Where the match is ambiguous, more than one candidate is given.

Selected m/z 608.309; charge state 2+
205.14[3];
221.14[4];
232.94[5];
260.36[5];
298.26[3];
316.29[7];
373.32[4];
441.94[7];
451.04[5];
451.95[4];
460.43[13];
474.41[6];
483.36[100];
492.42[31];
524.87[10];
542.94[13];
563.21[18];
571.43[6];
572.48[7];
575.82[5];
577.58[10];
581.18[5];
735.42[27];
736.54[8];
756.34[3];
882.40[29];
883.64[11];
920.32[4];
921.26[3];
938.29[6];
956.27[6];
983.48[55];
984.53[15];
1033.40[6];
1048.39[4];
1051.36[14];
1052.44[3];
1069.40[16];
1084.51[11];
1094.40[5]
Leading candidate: MTTFM[Oxidation]QSLIK (prob. 0.99)
PTMs: oxidation on M5 | Bond coverage: 8 of 9 | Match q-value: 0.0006 | Species: Bacillus subtilis | Order not fixed by the main ion series: M5-Q6
Identified fragments: y8-H2O++ = 483.36, y8+ = 983.48, y8++ = 492.42, y7+ = 882.40, y6+ = 735.42, b9+ = 1069.40, y8+ M+1 = 984.53, b9-H2O+ = 1051.36, y4+ = 460.43, y9++ = 542.94, y9+ = 1084.51, y6+ M+1 = 736.54, y7++ = 441.94, b8-H2O+ = 938.29, b8+ = 956.27, y5-NH3+ = 571.43, y2+ = 260.36, b2+ = 232.94, y3+ = 373.32, a2+ = 205.14, b6+ = 756.34

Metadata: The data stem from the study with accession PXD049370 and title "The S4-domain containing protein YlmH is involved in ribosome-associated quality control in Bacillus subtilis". Source species: Bacillus subtilis subsp. subtilis str. 168. Conditions of this sample: strain: 168; material: cells; medium: LB; extract: anti-FLAG affinity pull-down, in-gel tryptic digest. Digested with trypsin. Analysis was carried out on Q Exactive Plus. Low-resolution MS/MS; allow 0.5 m/z on fragment masses.